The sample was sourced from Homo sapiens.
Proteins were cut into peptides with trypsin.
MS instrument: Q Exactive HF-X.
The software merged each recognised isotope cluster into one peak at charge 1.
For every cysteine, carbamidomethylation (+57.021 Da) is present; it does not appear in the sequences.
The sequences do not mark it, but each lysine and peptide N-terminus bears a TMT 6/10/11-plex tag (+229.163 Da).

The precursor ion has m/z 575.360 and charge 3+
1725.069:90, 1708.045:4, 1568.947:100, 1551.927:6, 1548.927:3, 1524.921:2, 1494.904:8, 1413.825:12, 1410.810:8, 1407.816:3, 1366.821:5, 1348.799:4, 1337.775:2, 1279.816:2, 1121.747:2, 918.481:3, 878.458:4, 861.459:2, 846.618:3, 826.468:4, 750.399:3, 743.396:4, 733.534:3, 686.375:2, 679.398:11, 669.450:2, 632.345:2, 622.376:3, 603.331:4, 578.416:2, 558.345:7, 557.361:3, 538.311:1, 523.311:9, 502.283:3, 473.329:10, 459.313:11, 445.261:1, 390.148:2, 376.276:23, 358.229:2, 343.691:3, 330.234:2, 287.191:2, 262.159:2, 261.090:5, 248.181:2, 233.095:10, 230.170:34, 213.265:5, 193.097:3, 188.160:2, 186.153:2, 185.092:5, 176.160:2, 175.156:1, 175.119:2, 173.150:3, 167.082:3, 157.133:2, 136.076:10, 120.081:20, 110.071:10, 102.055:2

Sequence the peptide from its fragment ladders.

From precursor m/z 575.360 and charge 3+, the neutral mass comes to 1723.058 Da.

y series (read from the C-terminus; start 19.018, water plus a proton):
y1 376.276: +357.258 = K(+229.16)
y2 733.534: +357.258 = K(+229.16)
y3 846.618: +113.084 = L/I
y5 1121.747: +275.129 = possibly F + Q (order not shown)
y7 1279.816: +158.069 = possibly A + S, or G + T (order not shown)
Difference between MH+ and the last y ion: 444.25 = possibly N + T, or Q + S, after taking off the terminal +229.16 (order not shown)

With a proton (1.007) as the starting point, the b ladder from the N-terminus reads:
b1 287.191: +286.184 = G with the terminal +229.16
b2 358.229: +71.038 = A
b3 445.261: +87.032 = S
b4 502.283: +57.022 = G
b5 603.331: +101.048 = T
b6 750.399: +147.068 = F
b7 878.458: +128.059 = Q
b9 1348.799: +470.341 = possibly K(+229.16) + L/I (order not shown)
Spacing between the final b ion and MH+ minus water: 357.26 = K(+229.16)

Peptide: GASGTFQLKK | calculated mass: 1723.060 Da. Note that the steps do not separate L from I.

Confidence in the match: 99%
What each peak is:
120.081,F immonium
230.170,whole tag
287.191,b1
330.234,a2
358.229,b2
376.276,y1
445.261,b3
502.283,b4
603.331,b5
733.534,y2
750.399,b6
846.618,y3
878.458,b7
1121.747,y5
1279.816,y7
1348.799,b9